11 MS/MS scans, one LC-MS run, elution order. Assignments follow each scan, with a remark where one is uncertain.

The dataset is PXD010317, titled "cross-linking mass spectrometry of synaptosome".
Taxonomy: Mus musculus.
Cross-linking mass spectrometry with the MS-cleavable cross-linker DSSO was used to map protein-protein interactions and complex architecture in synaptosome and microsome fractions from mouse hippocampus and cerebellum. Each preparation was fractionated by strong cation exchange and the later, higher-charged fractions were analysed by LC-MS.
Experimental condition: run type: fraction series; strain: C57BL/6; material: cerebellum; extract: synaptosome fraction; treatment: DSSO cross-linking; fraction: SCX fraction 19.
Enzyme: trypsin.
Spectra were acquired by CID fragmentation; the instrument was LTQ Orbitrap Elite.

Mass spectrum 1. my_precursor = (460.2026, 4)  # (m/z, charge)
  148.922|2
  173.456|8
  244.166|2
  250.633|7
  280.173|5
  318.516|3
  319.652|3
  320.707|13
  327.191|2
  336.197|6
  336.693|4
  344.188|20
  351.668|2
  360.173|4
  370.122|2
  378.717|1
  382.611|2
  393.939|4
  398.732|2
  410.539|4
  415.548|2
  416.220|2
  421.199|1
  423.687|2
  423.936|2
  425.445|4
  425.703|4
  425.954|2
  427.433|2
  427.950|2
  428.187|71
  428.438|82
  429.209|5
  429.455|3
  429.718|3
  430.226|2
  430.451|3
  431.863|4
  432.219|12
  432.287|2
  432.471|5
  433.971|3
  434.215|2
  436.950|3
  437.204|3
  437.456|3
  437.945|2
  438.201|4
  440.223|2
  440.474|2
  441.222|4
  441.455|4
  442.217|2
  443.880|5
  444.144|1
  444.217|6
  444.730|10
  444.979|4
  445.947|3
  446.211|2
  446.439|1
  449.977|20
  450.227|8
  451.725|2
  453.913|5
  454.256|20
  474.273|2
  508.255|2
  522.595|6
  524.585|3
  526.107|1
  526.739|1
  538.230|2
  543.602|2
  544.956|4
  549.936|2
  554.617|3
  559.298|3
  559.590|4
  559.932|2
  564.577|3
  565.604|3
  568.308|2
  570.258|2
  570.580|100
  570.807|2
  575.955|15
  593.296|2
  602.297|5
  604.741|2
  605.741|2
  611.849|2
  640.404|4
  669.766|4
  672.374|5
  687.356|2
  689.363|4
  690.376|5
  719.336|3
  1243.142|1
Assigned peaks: no ion series assigned
Proposed peptides: unassigned

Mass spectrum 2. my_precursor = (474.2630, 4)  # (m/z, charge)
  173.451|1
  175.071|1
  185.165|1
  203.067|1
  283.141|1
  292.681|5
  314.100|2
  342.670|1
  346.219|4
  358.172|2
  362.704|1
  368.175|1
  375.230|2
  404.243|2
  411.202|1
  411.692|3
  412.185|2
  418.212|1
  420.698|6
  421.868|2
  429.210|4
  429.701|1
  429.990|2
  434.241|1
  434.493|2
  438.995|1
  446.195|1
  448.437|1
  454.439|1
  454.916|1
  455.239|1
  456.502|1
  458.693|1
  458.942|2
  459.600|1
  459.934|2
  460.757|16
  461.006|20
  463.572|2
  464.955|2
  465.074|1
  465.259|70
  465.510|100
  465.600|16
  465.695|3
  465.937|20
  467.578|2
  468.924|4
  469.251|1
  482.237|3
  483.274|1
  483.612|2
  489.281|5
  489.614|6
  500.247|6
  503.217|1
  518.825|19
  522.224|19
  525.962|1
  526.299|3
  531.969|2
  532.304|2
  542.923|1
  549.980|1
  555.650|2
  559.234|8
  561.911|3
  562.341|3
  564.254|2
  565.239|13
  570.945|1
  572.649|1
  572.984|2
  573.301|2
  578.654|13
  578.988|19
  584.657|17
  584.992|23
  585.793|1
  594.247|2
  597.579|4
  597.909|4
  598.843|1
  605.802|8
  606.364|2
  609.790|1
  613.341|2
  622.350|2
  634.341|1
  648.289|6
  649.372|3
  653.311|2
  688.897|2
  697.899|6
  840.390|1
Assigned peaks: no ion series assigned
Proposed peptides: unassigned

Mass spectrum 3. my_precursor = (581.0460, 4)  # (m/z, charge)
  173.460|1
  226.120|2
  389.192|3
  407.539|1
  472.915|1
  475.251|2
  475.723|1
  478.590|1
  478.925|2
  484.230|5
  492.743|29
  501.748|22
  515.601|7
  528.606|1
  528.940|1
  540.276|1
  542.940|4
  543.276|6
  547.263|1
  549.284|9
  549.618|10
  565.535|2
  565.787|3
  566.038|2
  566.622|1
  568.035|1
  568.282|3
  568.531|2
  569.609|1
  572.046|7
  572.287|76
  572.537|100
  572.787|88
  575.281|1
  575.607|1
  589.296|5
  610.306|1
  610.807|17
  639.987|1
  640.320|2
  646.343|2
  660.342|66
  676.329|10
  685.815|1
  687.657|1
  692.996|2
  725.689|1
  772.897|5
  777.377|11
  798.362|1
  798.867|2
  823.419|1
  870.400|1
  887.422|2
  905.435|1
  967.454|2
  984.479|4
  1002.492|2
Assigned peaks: 660.342 is b12(2+), 492.743 is y9-H2O(2+), 501.748 is y9(2+), 610.807 is b11(2+), 777.377 is y7, 549.618 is b15(3+) M+1, 676.329 is y6, 549.284 is b15(3+), 515.601 is b14(3+), 772.897 is b14(2+), 589.296 is y5, 984.479 is y9-H2O, 389.192 is y7(2+), 475.251 is y4, 640.320 is b18(3+) M+1, 1002.492 is y9, 887.422 is y8-H2O, 725.689 is b20(3+), 639.987 is b18(3+), 472.915 is b13(3+), 905.435 is y8, 823.419 is b15(2+), 407.539 is b11(3+)
Proposed peptides:
  ILEGRHEEAGQVPQTSNAQEK, probability 0.90

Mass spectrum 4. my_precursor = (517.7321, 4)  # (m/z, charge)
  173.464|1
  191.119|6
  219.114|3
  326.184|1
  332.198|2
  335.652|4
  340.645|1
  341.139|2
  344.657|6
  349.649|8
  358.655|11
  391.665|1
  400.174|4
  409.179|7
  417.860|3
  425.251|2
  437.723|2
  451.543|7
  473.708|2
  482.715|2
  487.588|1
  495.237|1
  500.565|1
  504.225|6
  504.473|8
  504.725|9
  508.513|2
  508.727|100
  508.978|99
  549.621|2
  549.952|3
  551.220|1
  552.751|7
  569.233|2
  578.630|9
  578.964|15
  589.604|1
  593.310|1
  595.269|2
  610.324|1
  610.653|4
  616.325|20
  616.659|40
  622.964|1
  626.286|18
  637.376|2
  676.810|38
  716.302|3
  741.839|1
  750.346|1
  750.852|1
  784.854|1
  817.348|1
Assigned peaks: 676.810 is y11(2+), 626.286 is y10(2+), 358.655 is b6(2+), 349.649 is b6-H2O(2+), 409.179 is b7(2+), 552.751 is y9(2+), 451.543 is y11(3+), 400.174 is b7-H2O(2+), 417.860 is y10(3+), 716.302 is b6, 569.233 is b5, 437.723 is y7(2+), 473.708 is b8-H2O(2+), 482.715 is b8(2+), 500.565 is y12(3+), 551.220 is b5-H2O, 750.852 is y12(2+) M+1, 784.854 is y13-H2O(2+), 495.237 is y8(2+), 750.346 is y12(2+), 817.348 is b7
Proposed peptides:
  EHSQSFTFDDAQQEDRK, probability 0.90

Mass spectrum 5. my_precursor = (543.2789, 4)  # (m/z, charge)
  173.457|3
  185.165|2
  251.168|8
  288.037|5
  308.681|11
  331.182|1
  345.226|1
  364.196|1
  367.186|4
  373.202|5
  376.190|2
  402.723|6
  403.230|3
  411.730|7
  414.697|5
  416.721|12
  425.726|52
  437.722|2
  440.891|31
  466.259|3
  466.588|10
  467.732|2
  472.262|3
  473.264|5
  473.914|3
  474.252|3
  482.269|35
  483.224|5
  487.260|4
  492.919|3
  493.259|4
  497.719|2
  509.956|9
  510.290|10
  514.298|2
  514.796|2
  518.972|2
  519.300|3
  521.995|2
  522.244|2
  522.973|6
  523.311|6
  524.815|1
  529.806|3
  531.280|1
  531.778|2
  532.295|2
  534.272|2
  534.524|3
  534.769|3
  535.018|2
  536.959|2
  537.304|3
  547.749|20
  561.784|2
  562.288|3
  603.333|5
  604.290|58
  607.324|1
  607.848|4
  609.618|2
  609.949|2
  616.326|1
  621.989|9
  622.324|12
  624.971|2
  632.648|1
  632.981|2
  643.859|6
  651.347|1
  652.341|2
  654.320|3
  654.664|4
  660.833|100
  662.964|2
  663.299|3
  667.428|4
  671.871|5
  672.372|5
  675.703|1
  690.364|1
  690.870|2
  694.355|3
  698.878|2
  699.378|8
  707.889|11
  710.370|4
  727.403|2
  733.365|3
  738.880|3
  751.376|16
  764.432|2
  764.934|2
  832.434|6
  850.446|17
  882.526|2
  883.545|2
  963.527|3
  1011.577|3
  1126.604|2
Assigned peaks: 660.833 is y12(2+), 604.290 is y11(2+), 425.726 is b9(2+), 482.269 is b10(2+), 440.891 is y12(3+), 547.749 is y10(2+), 850.446 is b9, 751.376 is b8, 416.721 is b9-H2O(2+), 832.434 is b9-H2O, 473.264 is b10-H2O(2+), 603.333 is b12(2+), 414.697 is y8(2+), 483.224 is y9(2+), 367.186 is b8-H2O(2+), 710.370 is y13(2+), 529.806 is b11-H2O(2+), 474.252 is y13(3+) M+1, 473.914 is y13(3+), 492.919 is y14(3+), 963.527 is b10, 738.880 is y14(2+), 733.365 is b8-H2O, 694.355 is b7, 532.295 is b5-H2O, 376.190 is b8(2+), 607.324 is b6
Proposed peptides:
  HILEGGSGVIIEHPGEESPGR, probability 0.90

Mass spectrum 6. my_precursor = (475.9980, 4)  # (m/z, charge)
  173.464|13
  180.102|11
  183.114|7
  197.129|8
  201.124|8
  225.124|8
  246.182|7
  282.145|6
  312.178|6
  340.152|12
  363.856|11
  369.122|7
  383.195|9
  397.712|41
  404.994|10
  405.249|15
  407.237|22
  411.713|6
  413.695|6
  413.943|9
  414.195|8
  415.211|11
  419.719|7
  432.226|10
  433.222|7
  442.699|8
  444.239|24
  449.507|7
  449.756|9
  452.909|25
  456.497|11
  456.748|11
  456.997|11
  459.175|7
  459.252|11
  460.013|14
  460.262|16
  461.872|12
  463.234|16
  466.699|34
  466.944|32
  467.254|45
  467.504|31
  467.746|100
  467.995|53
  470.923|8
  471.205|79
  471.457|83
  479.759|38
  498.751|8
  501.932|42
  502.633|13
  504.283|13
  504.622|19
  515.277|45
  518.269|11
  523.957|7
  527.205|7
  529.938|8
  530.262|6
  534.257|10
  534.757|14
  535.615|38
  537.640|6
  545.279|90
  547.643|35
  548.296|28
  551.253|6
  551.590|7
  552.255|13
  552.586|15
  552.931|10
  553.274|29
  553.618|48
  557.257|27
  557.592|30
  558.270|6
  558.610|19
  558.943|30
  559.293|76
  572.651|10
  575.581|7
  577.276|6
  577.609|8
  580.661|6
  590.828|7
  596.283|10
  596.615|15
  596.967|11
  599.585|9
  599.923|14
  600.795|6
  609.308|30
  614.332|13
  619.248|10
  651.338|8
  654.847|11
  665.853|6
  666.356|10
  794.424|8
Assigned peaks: 545.279 is y9(2+), 553.618 is y14(3+), 515.277 is y13(3+), 397.712 is b7-H2O(2+), 479.759 is y8(2+), 609.308 is y10(2+), 553.274 is b5-H2O, 444.239 is y7(2+), 463.234 is b8-H2O(2+), 460.262 is y3, 340.152 is b3-H2O, 363.856 is y9(3+), 666.356 is b6-H2O, 498.751 is b9-H2O(2+), 794.424 is b7-H2O, 225.124 is b2-H2O, 665.853 is y11(2+), 600.795 is y10-NH3(2+)
Proposed peptides:
  ELDGRLQMADQIARER, probability 0.99

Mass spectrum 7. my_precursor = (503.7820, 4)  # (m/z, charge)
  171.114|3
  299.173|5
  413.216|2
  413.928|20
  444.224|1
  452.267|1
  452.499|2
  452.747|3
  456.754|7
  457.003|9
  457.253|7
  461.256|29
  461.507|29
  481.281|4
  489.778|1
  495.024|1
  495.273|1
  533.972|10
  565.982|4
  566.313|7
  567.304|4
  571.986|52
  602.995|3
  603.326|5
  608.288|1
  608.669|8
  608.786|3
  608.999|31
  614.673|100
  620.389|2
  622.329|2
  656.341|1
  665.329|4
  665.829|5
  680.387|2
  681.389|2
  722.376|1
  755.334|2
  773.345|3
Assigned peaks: 614.673 is y16(3+), 571.986 is y15(3+), 461.507 is y16(4+) M+1, 461.256 is y16(4+), 413.928 is y10(3+), 533.972 is y14(3+), 299.173 is b3, 481.281 is y12(3+), 171.114 is b2, 773.345 is b8, 755.334 is b8-H2O, 620.389 is y10(2+), 413.216 is b4, 452.267 is y11(3+)
Proposed peptides:
  GLQNSASDLRGQLQQLRK, probability 0.90

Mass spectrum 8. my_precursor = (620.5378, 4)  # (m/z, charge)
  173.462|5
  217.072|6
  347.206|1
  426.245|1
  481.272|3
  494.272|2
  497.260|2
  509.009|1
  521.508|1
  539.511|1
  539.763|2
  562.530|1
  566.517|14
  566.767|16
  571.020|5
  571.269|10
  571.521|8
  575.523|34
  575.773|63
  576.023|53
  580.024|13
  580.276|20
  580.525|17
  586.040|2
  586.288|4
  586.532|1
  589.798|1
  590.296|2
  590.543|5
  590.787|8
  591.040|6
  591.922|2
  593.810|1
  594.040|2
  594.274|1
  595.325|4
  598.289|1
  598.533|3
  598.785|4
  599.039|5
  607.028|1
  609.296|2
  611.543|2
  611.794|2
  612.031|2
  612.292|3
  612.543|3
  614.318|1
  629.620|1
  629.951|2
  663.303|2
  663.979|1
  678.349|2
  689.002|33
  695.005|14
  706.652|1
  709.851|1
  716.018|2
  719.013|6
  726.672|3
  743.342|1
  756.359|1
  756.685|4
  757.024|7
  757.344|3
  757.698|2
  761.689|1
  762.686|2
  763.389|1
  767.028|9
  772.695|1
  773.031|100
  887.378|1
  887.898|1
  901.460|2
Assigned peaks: no ion series assigned
Proposed peptides: no peptide assigned

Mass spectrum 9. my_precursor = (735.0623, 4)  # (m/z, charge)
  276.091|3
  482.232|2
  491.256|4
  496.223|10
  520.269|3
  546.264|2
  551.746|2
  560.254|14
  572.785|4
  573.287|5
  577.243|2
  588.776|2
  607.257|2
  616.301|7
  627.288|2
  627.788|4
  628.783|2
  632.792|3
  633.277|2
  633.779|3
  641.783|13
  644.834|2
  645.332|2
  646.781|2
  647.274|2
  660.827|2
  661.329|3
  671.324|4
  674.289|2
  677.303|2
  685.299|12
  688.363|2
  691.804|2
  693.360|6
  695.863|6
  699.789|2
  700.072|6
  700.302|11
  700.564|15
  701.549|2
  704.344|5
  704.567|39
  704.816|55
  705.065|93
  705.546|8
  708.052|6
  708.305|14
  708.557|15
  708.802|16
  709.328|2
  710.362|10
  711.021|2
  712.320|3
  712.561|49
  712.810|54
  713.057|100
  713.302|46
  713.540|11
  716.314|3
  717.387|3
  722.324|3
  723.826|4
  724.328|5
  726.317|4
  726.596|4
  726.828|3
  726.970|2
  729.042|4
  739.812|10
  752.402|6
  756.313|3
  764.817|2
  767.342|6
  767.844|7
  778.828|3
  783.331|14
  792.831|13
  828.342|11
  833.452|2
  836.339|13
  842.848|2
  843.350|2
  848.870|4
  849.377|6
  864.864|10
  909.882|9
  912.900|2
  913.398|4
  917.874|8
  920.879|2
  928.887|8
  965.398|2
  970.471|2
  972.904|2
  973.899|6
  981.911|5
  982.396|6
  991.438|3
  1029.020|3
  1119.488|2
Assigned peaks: no ion series assigned
Proposed peptides: no reliable match

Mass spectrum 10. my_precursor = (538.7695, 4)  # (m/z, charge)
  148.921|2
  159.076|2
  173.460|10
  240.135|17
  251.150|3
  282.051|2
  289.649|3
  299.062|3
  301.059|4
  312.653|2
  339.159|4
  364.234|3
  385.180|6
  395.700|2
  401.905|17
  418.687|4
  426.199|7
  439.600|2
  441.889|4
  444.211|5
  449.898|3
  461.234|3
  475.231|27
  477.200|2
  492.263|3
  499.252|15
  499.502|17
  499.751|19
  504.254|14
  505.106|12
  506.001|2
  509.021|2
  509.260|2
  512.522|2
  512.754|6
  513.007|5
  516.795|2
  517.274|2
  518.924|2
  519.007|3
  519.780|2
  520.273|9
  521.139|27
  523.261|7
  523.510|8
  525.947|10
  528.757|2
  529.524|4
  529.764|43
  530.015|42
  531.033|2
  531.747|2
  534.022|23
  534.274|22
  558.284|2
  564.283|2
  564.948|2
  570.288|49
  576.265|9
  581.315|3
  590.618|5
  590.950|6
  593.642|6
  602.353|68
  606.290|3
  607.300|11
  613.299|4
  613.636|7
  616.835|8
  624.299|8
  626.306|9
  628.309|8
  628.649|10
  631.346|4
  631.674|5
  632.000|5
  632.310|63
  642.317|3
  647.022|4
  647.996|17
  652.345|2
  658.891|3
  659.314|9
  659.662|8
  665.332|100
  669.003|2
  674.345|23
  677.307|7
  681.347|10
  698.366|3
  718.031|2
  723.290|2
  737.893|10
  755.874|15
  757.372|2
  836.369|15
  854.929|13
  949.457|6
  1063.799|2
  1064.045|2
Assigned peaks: 665.332 is y17(3+), 632.310 is y16(3+), 570.288 is y14(3+), 674.345 is y11(2+), 499.751 is y17(4+) M+2, 240.135 is b3-H2O, 499.502 is y17(4+) M+1, 499.252 is y17(4+), 755.874 is y12(2+), 504.254 is y12(3+), 854.929 is y14(2+), 624.299 is b7-H2O, 616.835 is y10(2+), 613.636 is y15(3+) M+1, 426.199 is b5-H2O, 444.211 is b5, 613.299 is y15(3+), 581.315 is y9(2+), 449.898 is y11(3+), 642.317 is b7, 516.795 is y8(2+), 477.200 is internal-PTYD, 159.076 is b2
Proposed peptides:
  GTVGEPTYDAEFQHFLRGK, probability 0.99

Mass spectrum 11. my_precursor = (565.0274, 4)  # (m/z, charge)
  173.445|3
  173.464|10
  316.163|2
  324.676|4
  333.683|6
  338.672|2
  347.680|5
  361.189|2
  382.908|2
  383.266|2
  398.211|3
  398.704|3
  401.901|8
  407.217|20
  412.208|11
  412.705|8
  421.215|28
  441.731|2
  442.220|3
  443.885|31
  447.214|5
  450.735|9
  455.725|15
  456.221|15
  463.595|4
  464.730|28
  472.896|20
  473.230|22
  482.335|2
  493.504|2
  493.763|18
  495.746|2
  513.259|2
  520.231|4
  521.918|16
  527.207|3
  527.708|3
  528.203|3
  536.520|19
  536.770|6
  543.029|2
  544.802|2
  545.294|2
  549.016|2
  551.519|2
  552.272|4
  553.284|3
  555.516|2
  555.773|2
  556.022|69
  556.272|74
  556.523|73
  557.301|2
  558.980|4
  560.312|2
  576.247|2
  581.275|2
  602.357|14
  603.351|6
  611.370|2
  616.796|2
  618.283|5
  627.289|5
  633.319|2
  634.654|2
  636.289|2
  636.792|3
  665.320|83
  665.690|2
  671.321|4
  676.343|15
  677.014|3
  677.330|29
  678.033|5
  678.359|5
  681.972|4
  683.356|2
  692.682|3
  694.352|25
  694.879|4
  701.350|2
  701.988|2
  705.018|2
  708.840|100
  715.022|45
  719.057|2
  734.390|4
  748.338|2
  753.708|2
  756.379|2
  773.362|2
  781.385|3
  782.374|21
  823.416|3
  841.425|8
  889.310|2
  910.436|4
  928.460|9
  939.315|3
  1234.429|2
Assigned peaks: 708.840 is y12(2+), 665.320 is y11(2+), 443.885 is y11(3+), 677.330 is b6-NH3, 464.730 is b8(2+), 421.215 is b7(2+), 694.352 is b6, 473.230 is y12(3+) M+1, 782.374 is y13(2+), 472.896 is y12(3+), 493.763 is y8(2+), 521.918 is y13(3+), 455.725 is b8-H2O(2+), 676.343 is b6-H2O, 456.221 is b8-NH3(2+), 412.208 is b7-H2O(2+), 928.460 is b8, 841.425 is b7, 412.705 is b7-NH3(2+), 627.289 is b11-H2O(2+), 347.680 is b6(2+), 910.436 is b8-H2O, 823.416 is b7-H2O, 636.792 is b11(2+) M+1, 773.362 is y13-H2O(2+), 616.796 is y10(2+), 338.672 is b6-H2O(2+), 636.289 is b11(2+), 581.275 is b5, 513.259 is b9(2+)
Proposed peptides:
  EIHSNIFSPMDIHAFSQQR, probability 0.90